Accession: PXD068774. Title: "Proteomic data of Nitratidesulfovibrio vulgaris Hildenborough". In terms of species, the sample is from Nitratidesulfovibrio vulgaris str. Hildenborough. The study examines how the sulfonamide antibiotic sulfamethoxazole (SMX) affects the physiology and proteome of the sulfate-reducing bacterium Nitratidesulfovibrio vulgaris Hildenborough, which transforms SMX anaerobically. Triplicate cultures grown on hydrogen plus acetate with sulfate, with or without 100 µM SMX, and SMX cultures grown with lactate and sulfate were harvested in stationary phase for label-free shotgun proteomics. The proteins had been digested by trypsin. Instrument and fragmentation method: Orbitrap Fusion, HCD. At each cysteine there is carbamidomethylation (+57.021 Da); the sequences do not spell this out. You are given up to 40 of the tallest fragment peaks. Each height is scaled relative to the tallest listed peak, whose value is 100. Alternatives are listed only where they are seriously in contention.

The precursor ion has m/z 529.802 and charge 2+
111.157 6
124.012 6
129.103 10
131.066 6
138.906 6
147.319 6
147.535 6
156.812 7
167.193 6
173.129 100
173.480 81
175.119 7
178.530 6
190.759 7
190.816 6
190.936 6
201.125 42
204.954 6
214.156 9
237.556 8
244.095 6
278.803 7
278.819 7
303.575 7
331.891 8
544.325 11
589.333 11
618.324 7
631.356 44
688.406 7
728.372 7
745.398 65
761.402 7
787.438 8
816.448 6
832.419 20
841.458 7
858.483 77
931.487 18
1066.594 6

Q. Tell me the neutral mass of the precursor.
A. The calculation (m/z − 1.00728) × 2 returns 1057.589 Da.

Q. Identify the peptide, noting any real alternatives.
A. SILNSNAALR, secure

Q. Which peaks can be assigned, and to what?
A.
  175.119 y1
  544.325 y5
  631.356 y6
  745.398 y7
  858.483 y8
  201.125 b2
  728.372 y7-NH3
  841.458 y8-NH3
  173.129 a2

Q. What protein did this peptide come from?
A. Phosphomethylpyrimidine synthase (thiC, Q72C73), residues 2 to 11.

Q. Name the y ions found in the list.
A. y1, y5, y6, y7 and y8.